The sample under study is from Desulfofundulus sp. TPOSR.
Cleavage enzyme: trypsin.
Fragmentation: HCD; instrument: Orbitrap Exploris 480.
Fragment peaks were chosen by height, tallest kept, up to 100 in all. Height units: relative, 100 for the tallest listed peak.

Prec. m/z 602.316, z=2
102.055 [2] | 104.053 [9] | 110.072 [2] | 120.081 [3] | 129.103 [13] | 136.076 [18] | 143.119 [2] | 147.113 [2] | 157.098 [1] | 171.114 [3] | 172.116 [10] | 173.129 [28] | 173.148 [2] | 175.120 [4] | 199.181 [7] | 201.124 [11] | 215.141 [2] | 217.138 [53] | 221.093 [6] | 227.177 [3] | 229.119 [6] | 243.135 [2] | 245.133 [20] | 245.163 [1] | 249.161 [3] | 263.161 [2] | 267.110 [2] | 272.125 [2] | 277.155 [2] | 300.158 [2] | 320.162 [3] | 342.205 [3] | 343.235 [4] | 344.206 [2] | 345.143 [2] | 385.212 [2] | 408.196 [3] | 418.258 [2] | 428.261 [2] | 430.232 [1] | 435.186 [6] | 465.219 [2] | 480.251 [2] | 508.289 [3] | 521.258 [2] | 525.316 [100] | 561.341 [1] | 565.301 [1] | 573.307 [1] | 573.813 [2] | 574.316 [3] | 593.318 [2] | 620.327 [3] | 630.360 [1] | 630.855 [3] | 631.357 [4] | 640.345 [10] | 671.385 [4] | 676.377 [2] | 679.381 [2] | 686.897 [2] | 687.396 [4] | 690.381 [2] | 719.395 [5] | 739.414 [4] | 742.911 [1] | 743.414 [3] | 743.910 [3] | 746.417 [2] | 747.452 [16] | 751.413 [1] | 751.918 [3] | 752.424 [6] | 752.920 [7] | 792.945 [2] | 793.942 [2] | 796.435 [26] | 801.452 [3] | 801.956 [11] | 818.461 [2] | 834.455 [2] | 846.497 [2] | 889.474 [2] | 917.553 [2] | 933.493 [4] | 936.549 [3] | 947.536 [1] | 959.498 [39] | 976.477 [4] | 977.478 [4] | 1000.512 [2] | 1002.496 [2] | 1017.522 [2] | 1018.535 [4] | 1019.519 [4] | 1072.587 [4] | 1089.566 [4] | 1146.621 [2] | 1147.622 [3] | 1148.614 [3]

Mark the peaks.
y5 = 525.32, a2 = 217.14, y9 = 959.50, y8 = 796.44, b2 = 245.13, imm. Y = 136.08, internal-GV-CO = 129.10, y6 = 640.35, imm. M = 104.05, internal-YGVD = 435.19, internal-YG = 221.09, y10 = 1072.59, y1 = 175.12, y7 = 739.41, internal-LY-CO = 249.16, internal-YGV = 320.16, y5-NH3 = 508.29, b3 = 408.20, b4 = 465.22, y9++ = 480.25, y4 = 428.26, y5++ = 263.16, internal-GVD = 272.13, internal-LY = 277.16, internal-GV = 157.10

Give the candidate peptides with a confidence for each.
MLYGVDPGPVR
Probability: 0.99

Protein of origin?
Bifunctional phosphoglucose/phosphomannose isomerase (SAMN02745219_00584, A0A1M6C3N7, Desulfofundulus thermosubterraneus), residues 331 to 341.

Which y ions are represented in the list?
y1, y4, y5, y6, y7, y8, y9 and y10.